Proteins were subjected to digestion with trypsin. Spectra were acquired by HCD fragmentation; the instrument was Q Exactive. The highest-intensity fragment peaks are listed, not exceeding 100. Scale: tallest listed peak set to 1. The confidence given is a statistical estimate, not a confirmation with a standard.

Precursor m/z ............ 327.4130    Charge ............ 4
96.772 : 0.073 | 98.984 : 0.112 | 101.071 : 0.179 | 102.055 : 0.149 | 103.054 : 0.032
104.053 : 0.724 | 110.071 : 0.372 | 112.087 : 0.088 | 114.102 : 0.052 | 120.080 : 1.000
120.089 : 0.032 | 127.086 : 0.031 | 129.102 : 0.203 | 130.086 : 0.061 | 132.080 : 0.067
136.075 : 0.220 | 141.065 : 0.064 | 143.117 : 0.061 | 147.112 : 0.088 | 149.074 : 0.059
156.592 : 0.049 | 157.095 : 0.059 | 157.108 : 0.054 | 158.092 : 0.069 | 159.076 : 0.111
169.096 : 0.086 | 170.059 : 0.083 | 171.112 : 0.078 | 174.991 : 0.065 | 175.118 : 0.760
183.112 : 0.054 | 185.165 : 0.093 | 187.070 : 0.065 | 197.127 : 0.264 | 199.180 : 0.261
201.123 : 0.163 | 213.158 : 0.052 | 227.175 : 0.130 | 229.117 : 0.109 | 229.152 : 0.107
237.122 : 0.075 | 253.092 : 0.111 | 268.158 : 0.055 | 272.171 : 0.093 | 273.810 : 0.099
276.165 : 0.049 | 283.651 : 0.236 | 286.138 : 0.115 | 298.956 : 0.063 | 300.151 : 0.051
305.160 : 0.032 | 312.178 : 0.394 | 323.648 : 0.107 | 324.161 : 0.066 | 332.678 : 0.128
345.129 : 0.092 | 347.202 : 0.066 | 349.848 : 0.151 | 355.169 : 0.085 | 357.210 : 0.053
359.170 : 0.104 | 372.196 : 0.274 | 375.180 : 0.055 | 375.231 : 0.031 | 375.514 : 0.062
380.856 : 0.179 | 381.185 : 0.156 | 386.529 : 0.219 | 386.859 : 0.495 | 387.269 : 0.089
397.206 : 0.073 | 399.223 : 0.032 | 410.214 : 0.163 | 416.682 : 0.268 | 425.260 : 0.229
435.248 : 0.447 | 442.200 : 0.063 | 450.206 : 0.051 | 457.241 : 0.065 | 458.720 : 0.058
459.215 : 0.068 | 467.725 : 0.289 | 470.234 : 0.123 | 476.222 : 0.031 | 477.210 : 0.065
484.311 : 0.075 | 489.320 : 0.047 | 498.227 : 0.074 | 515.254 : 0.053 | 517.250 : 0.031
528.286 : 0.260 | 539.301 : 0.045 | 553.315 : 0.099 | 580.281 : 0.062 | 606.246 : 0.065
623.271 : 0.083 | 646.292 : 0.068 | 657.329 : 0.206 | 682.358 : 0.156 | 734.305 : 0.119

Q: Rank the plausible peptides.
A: MQLDHEQLHR, 99%

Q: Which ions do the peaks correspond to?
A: 101.071 -> Q immonium, 102.055 -> E immonium, 104.053 -> M immonium, 110.071 -> H immonium, 112.087 -> R-17 immonium, 156.592 -> y2(2+), 157.108 -> y1-18, 158.092 -> y1-17, 175.118 -> y1, 273.810 -> y6(3+), 312.178 -> y2, 332.678 -> y5-18(2+), 349.848 -> y8(3+), 410.214 -> y6(2+), 425.260 -> y3, 458.720 -> y7-18(2+), 459.215 -> y7-17(2+), 467.725 -> y7(2+), 498.227 -> b8(2+), 553.315 -> y4, 682.358 -> y5

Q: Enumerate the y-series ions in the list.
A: y1, y2, y3, y4, y5, y6, y7 and y8.

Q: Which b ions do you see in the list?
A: b8.